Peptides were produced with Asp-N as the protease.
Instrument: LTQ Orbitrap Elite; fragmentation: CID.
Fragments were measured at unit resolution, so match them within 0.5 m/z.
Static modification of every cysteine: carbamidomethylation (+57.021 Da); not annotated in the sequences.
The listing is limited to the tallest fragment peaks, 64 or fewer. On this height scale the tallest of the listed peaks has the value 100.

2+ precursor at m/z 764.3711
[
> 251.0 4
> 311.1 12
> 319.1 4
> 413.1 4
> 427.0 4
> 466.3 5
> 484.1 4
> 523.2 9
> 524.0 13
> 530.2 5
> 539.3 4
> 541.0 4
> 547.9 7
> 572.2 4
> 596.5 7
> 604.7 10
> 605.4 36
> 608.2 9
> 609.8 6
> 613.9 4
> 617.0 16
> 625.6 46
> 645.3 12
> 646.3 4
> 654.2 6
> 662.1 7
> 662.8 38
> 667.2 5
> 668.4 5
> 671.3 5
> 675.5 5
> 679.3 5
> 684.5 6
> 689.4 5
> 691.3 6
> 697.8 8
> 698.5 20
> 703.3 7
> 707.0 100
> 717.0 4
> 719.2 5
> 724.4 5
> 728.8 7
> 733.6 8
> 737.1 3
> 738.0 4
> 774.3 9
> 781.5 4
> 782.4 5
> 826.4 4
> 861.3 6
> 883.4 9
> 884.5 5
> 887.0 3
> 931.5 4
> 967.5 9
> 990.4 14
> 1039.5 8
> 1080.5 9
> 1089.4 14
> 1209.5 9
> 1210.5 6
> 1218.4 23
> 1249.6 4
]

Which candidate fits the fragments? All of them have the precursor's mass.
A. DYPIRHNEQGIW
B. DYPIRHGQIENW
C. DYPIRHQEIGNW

DYPIRHGQIENW (B).

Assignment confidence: almost certain
Ion assignments:
707.0 → y11²⁺
625.6 → y10²⁺
605.4 → b10²⁺
645.3 → b5
967.5 → b8
1209.5 → b10
883.4 → y7
1080.5 → b9
1039.5 → y8
1210.5 → b10 isotope
689.4 → y5
782.4 → b6
884.5 → y7 isotope
671.3 → y5-H2O
1249.6 → y10
251.0 → a2
319.1 → y2
646.3 → b5 isotope